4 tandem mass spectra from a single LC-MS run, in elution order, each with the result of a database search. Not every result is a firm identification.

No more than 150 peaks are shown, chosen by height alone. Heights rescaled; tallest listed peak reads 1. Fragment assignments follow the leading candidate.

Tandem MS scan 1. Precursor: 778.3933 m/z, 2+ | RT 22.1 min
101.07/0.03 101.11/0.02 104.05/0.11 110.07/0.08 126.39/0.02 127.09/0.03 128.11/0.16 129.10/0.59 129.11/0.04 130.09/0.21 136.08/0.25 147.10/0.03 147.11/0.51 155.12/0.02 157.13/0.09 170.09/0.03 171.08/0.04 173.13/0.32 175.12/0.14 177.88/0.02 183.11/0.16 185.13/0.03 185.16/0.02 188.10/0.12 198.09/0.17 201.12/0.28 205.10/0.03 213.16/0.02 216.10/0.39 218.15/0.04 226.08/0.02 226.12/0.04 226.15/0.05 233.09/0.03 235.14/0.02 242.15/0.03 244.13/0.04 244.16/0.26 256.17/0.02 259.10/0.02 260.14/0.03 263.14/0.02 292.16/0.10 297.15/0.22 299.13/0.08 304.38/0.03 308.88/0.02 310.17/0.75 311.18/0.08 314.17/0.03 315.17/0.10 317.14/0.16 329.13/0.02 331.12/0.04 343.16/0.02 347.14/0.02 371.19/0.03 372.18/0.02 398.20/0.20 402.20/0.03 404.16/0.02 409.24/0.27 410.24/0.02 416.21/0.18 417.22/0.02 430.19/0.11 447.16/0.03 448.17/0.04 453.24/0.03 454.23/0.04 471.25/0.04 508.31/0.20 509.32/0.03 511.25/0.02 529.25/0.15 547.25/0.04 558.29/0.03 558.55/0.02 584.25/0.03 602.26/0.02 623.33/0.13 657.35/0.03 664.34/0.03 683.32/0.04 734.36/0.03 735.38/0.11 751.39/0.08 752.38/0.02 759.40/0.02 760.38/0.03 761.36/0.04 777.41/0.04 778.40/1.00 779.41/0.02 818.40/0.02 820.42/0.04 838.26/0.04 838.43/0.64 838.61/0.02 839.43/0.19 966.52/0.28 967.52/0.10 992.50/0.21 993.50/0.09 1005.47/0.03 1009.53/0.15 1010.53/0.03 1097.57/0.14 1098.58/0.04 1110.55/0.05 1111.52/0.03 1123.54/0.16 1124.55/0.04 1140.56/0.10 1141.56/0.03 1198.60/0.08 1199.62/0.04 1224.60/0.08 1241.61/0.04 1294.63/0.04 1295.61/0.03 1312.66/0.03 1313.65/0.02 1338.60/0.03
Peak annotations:
101.07 → imm(Q)
101.11 → imm(K)
104.05 → imm(M)
129.10 → y1-H2O
130.09 → y1-NH3
136.08 → imm(Y)
147.11 → y1
173.13 → a2
183.11 → b2-H2O
188.10 → TN-CO internal
198.09 → TN-H2O internal
201.12 → b2
205.10 → TM-CO internal
216.10 → TN internal
233.09 → TM internal
235.14 → VY-CO internal
263.14 → VY internal
292.16 → y2-H2O
297.15 → b3-H2O
299.13 → TNT-H2O internal
310.17 → y2
311.18 → y2 isotope
314.17 → DVV internal
315.17 → b3
317.14 → TNT internal
329.13 → NTM-H2O internal
331.12 → SQD internal
343.16 → QDV internal
347.14 → NTM internal
398.20 → b4-H2O
409.24 → y3
410.24 → y3 isotope
416.21 → b4
417.22 → b4 isotope
508.31 → y4
509.32 → y4 isotope
547.25 → b5
623.33 → y5
734.36 → y6-NH3
751.39 → y6
820.42 → y7-H2O
838.43 → y7
839.43 → y7 isotope
992.50 → y8-NH3
993.50 → y8-NH3 isotope
1009.53 → y8
1010.53 → y8 isotope
1123.54 → y9-NH3
1124.55 → y9-NH3 isotope
1140.56 → y9
1141.56 → y9 isotope
1241.61 → y10
Best candidate: VTNTMK[+43.0058]SQDVVYK
Confidence: 90%
Mods: carbamylation on K6 | Chemical formula: C66H110N18O23S | Theoretical neutral mass: 1554.7712 Da | Precursor mass error: +0.5 ppm | Bonds covered: 11 of 12 | Order taken from the database: V1-T2

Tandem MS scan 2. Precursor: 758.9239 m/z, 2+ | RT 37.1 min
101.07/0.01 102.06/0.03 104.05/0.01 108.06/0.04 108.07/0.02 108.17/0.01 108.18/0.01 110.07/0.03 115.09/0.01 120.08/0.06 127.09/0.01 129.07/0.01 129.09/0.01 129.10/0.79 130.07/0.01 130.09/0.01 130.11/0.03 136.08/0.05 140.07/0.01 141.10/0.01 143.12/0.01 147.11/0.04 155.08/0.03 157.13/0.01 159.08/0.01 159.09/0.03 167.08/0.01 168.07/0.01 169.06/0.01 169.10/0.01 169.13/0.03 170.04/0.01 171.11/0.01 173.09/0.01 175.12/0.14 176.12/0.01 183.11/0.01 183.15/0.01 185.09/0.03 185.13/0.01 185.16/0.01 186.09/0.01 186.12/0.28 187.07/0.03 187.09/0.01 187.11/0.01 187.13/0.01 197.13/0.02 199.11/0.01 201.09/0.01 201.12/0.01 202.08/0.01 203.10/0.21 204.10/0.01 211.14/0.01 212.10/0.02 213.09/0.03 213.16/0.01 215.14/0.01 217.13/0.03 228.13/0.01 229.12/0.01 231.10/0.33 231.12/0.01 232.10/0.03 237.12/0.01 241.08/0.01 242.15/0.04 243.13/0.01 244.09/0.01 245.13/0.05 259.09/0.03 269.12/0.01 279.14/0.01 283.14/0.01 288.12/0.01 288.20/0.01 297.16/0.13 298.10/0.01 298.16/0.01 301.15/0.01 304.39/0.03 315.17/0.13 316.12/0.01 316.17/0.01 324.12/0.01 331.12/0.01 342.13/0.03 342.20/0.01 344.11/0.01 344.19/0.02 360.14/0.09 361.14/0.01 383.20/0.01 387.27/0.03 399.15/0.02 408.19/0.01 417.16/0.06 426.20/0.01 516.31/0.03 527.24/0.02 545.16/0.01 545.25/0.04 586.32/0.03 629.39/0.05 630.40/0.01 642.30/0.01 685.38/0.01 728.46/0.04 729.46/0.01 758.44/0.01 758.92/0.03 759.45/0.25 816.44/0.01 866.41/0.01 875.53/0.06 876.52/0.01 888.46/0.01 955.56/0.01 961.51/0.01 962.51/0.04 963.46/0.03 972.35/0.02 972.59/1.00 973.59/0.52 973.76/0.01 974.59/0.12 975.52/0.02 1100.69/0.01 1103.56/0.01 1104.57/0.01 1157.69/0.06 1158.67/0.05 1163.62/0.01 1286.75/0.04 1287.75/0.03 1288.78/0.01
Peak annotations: no ion series assigned
Best candidate: no confident match

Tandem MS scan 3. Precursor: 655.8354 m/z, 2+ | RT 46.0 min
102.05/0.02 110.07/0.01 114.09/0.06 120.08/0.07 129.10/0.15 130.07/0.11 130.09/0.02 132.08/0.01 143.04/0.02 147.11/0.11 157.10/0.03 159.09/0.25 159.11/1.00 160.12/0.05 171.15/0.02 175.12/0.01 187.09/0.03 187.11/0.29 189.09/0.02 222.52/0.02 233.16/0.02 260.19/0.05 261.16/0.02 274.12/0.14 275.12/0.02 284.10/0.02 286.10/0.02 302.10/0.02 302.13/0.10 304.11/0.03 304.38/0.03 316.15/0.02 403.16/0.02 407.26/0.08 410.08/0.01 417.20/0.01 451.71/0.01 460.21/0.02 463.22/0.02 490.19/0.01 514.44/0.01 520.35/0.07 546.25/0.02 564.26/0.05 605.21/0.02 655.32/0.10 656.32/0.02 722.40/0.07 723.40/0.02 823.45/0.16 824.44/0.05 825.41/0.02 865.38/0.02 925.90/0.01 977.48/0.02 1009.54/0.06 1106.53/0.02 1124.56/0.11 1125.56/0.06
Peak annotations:
120.08 → imm(F)
129.10 → y1-H2O
130.09 → y1-NH3
147.11 → y1
159.09 → imm(W)
159.11 → a2
160.12 → a2 isotope
187.11 → b2
189.09 → TS internal
233.16 → IF-CO internal
260.19 → y2
261.16 → IF internal
286.10 → TSD-H2O internal
302.13 → b3
304.11 → TSD internal
316.15 → SDI internal
403.16 → DWT internal
407.26 → y3
417.20 → TSDI internal
463.22 → SDIF internal
490.19 → DWTS internal
520.35 → y4
722.40 → y6
723.40 → y6 isotope
823.45 → y7
1009.54 → y8
1106.53 → y9-H2O
1124.56 → y9
1125.56 → y9 isotope
Best candidate: SVDWTSDIFIK
Confidence: 99%
Mods: none | Chemical formula: C61H91N13O19 | Theoretical neutral mass: 1309.6554 Da | Precursor mass error: +0.6 ppm | Bonds covered: 8 of 10 | Source protein: Peridinin-chlorophyll a-binding protein (PCP, A0A2U8YM09) | Order taken from the database: S1-V2, S6-D7

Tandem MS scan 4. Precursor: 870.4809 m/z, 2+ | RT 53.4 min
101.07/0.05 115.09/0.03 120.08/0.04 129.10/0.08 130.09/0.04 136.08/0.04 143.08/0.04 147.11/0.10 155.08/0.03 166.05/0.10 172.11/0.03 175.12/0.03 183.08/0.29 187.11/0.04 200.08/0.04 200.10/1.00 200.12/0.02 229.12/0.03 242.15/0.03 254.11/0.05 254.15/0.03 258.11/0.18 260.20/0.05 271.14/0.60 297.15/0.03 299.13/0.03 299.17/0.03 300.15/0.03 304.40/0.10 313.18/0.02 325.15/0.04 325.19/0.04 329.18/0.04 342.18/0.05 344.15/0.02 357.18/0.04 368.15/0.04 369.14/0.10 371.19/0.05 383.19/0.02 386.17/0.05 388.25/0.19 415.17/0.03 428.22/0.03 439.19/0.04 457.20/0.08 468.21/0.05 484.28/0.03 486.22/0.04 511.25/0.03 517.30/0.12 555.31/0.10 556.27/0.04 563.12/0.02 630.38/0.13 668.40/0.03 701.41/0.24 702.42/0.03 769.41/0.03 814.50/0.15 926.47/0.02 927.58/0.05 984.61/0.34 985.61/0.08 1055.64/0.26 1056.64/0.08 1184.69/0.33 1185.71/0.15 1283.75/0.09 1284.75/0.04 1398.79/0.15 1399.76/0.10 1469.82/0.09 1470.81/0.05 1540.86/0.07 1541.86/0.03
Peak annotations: no ion series assigned
Best candidate: no reliable match

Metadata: Sample organism: Prorocentrum donghaiense. Sample details: material: cells (field phytoplankton); setting: coastal sea, dinoflagellate bloom area; extract: tryptic peptides, high-pH reversed-phase fraction. Digestion protease: trypsin. The mass spectrometer used was Q Exactive HF, with HCD as the fragmentation method.